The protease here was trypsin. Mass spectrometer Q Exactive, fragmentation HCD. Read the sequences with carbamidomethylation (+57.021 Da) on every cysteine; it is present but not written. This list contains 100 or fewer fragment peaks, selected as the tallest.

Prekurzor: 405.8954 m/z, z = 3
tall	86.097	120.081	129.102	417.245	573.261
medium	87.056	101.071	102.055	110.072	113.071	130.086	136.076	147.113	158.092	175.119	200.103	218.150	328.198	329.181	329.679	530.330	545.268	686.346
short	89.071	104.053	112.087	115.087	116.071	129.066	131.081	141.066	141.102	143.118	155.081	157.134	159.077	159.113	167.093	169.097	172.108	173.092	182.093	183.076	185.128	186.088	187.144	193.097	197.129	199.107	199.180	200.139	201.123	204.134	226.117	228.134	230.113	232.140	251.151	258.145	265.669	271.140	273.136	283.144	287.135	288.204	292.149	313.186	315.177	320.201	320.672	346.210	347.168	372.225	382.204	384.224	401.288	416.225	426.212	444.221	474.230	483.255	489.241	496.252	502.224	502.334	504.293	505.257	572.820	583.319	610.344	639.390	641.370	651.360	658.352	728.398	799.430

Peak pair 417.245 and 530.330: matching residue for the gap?
Between the peaks lies a gap of 113.085, matching leucine or isoleucine (L/I), for which the residue mass is 113.084.

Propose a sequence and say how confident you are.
{"ASREEILAQAK": 0.99}

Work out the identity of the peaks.
86.097 immonium L/I
101.071 immonium Q
102.055 immonium E
112.087 immonium R-NH3
129.102 y1-H2O
130.086 y1-NH3
131.081 a2
141.066 b2-H2O
147.113 y1
157.134 int LA-CO
158.092 b3²⁺
159.077 b2
172.108 int AQ-CO
185.128 int LA
200.103 int AQ
200.139 y2-H2O
201.123 y2-NH3
218.150 y2
265.669 y5²⁺
271.140 int AQA
287.135 b5²⁺
313.186 int LAQ
315.177 b3
328.198 y3-H2O
329.181 y3-NH3
346.210 y3
384.224 int LAQA
416.225 a4
417.245 y4
426.212 b4-H2O
444.221 b4
502.224 int SREE
530.330 y5
545.268 a5
572.820 y10²⁺
573.261 b5
658.352 a6
686.346 b6
799.430 b7